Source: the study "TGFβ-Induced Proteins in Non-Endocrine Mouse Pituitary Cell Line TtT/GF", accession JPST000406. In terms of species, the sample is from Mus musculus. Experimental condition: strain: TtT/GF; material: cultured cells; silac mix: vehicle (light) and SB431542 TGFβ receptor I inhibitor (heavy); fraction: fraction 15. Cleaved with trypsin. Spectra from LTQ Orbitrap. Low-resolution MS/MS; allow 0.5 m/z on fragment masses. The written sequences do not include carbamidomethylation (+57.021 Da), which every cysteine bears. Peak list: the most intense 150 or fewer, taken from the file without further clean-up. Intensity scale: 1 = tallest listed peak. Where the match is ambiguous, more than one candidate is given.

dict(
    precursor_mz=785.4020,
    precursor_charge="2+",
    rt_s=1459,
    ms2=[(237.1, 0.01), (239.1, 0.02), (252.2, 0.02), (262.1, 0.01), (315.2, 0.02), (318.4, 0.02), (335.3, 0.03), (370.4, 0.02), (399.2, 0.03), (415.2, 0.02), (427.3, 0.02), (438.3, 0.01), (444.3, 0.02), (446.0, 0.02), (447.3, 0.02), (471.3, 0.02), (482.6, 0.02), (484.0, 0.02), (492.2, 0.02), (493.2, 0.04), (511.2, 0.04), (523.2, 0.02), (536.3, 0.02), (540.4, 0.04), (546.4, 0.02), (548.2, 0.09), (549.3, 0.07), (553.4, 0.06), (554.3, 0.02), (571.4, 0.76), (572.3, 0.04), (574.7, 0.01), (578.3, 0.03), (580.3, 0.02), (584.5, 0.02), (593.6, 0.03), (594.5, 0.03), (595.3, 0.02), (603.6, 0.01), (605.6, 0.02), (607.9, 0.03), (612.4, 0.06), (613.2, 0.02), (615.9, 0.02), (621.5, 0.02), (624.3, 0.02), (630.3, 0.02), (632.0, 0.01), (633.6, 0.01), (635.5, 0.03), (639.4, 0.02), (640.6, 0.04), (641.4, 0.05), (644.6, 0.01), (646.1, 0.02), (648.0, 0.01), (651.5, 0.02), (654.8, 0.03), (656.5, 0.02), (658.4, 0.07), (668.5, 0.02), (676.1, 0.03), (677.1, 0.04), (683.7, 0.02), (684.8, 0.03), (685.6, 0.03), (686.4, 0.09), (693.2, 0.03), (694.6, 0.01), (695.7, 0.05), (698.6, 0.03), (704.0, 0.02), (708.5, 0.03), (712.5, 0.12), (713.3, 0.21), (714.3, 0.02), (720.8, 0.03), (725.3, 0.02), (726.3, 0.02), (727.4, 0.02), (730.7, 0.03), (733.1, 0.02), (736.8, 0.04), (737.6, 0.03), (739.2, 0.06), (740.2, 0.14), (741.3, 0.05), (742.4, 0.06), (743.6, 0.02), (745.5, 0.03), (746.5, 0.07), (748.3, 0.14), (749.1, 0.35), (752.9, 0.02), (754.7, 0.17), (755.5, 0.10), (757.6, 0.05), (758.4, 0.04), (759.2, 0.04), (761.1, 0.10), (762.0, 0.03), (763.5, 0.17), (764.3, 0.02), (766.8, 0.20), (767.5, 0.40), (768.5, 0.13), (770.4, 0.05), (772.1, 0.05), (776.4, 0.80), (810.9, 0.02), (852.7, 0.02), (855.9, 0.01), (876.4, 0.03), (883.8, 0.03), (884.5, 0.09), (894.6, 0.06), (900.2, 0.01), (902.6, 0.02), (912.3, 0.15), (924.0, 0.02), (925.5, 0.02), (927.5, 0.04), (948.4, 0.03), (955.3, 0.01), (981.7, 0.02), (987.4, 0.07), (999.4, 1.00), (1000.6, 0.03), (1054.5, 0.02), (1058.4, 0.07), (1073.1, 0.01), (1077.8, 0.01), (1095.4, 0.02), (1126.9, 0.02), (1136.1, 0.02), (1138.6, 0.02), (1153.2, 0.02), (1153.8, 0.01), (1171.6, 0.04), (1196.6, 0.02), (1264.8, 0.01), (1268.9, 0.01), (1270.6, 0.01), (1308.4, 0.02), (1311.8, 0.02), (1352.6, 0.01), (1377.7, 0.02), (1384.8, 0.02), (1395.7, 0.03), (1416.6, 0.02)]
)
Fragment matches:
399.2,y3
415.2,b4
553.4,y5-H2O
571.4,y5
572.3,y5 13C
641.4,b6-NH3
658.4,b6
686.4,y6
776.4,p-H2O^2+
884.5,b8
912.3,y8
999.4,b9
1000.6,b9 13C
1138.6,y10-NH3
1171.6,b11
1377.7,b13-H2O
1395.7,b13
Match: SLLTSRPEDATHSR
Match confidence: confident, 99%
Lower-ranked matches: none found
Modified residues: none | Precursor mass error: -0.8 ppm | Share of listed intensity explained: 38% | Bond coverage: 6 of 13 | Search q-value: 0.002 | Protein: FH1/FH2 domain-containing protein 1 (Fhod1, Q6P9Q4) | Position in protein: 1087-1100 | Protein's organism: Mus musculus | Stretches of unproven order: S1-T4, S5-R6, P7-E8, A10-T11, H12-S13